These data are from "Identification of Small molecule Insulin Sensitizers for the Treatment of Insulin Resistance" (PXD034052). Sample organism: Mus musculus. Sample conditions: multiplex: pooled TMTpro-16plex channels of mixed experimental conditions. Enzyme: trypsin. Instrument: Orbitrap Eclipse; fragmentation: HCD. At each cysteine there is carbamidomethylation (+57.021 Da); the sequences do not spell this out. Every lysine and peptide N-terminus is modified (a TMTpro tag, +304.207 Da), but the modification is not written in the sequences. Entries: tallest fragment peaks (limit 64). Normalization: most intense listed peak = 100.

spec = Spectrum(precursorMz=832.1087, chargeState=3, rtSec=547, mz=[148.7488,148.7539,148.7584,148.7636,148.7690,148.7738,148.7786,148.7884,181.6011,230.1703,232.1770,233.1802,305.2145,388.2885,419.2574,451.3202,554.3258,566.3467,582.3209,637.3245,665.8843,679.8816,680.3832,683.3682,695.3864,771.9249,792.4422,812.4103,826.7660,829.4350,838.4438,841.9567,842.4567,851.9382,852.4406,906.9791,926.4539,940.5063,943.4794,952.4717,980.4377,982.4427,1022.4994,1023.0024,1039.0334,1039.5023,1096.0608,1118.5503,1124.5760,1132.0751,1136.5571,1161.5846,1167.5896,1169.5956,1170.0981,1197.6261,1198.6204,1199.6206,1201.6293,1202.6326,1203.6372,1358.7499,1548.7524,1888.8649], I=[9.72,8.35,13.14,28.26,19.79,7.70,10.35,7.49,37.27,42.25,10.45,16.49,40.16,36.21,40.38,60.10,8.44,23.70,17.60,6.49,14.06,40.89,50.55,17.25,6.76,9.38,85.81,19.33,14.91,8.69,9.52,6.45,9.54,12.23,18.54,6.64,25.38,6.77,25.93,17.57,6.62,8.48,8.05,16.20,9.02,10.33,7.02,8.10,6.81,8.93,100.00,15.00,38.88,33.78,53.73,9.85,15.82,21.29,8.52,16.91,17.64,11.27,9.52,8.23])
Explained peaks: 451.3202 -> y1 +K; 566.3467 -> y2 +D; 695.3864 -> y3 +E; 792.4422 -> y4 +P; 952.4717 -> y5 +C; 1039.5023 -> y6 +S; 1136.5571 -> y7 +P; 841.9567 -> y9^2 +NK; 419.2574 -> b1 +N; 582.3209 -> b2 +Y; 683.3682 -> b3 +T; 812.4103 -> b4 +E; 926.4539 -> b5 +N; 1358.7499 -> b6 +K; 679.8816 -> b6^2; 771.9249 -> b8^2 +PS; 851.9382 -> b9^2 +C; 1022.4994 -> b12^2 +PED; 1118.5503 -> y7-18; 554.3258 -> a2; 305.2145 -> cleaved tag; 680.3832 -> b6^2 iso1; 842.4567 -> y9^2 iso1; 852.4406 -> b9^2 iso1; 1023.0024 -> b12^2 iso1
Proposed peptide: NYTENKPSCPEDK
Estimated probability: 0.99
Mods: only the fixed ones; Formula: C89[13C]21H175N21[15N]6O35S; Theoretical neutral mass: 2493.2991 Da; Explained intensity: 51%; Bond coverage: 12 of 12; Source protein: FHF complex subunit HOOK interacting protein 2A (Fhip2a, Q8CDM8); Residues whose order the peaks leave open: none